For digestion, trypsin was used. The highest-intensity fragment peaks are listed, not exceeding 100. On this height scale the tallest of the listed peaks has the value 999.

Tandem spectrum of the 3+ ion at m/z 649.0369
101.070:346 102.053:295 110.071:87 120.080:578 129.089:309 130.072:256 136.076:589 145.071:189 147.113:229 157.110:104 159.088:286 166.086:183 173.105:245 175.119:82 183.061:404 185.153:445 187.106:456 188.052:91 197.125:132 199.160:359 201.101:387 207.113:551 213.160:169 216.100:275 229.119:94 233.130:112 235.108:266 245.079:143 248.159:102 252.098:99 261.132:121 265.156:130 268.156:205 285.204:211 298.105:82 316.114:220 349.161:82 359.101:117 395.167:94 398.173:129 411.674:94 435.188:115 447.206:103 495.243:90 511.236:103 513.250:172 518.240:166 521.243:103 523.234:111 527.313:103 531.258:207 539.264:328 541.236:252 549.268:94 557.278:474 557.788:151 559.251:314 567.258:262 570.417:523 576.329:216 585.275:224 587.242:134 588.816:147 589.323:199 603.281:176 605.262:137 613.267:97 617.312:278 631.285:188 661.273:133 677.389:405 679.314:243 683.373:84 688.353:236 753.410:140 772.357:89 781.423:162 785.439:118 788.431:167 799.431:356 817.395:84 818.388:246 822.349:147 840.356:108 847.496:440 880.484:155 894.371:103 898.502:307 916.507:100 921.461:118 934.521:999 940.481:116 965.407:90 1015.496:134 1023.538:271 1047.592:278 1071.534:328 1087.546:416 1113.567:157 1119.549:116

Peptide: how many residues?
It contains 19 residues.

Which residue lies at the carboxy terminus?
That is lysine (K).

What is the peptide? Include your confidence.
LTALQGSQVISGLTSQLTK
Confidence in the match: 99%
Runners-up: none

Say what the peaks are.
101.070 -> Imm-Q, 147.113 -> y(1), 197.125 -> b(2)-H2O, 248.159 -> y(2), 527.313 -> b(5), 576.329 -> y(5), 677.389 -> y(6), 781.423 -> b(8)-H2O, 799.431 -> b(8), 847.496 -> y(8), 880.484 -> b(9)-H2O, 898.502 -> b(9), 916.507 -> y(18)^2, 934.521 -> y(9), 1047.592 -> y(10)

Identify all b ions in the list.
b5, b8 and b9.

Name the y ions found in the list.
y1, y2, y5, y6, y8, y9, y10 and y18.

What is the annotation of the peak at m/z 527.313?
It is b(5) at m/z 527.313: the first 5 residues (LTALQ), charge 1+.